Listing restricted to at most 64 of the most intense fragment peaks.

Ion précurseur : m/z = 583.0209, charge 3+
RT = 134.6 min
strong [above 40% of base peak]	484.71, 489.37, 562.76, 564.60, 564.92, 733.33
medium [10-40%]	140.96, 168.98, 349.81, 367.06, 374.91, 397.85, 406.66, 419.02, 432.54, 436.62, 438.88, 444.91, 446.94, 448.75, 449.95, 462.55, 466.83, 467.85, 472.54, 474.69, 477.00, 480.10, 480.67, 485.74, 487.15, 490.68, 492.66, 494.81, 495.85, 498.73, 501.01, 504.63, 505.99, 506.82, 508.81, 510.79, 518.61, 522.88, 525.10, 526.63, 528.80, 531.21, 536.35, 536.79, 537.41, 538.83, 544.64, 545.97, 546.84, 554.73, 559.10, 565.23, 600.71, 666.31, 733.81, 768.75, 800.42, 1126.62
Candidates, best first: {"IPAPELGAVVIKAALER": "90%"}
PTMs: none
Calculated mass: 1746.0404 Da
Cleavages seen: 6 of 16
Observed mass: 1746.041 Da
Order not fixed by the main ion series: I1-A3, P4-L6, G7-V10, L15-R17
Ion assignments: y5+ at 559.10; y7+ +IK at 800.42; y11+ at 1126.62; y14++ +PEL at 733.33; y14+++ at 489.37; b10++ at 474.69; b11++ +I at 531.21; b14++ +KAA at 666.31

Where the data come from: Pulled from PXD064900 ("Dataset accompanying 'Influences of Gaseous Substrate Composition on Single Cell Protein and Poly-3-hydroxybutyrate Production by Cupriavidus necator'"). Organism(s): Cupriavidus necator H16. The sample: strain: H16 (ATCC 17699); material: cell pellet; medium: defined minimal medium DSM 55 modified. Digested with trypsin. The instrument used was Orbitrap Fusion Lumos. Fragment m/z values are accurate only to about 0.5.